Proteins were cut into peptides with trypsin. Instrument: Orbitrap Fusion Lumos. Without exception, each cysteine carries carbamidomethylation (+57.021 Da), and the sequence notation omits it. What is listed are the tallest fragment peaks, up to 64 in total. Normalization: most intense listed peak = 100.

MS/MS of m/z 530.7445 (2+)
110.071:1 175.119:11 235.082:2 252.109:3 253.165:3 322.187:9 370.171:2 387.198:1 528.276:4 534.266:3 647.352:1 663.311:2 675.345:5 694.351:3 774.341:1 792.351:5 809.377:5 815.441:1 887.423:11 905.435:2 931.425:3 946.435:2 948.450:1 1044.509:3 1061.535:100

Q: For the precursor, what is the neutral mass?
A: 1059.474 Da. Working: subtract the proton mass 1.00728 from the m/z, then multiply by 2.

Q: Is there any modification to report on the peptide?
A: No, none.

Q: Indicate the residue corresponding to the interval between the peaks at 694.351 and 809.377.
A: The spacing of 115.026 matches aspartate (D), whose residue mass is 115.027.

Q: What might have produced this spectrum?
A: NHDGSIDFR - high

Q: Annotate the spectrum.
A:
175.119: y1
322.187: y2
792.351: y7-NH3
809.377: y7
694.351: y6
252.109: b2
235.082: b2-NH3
946.435: y8
110.071: imm H

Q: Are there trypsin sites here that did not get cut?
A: The peptide contains none.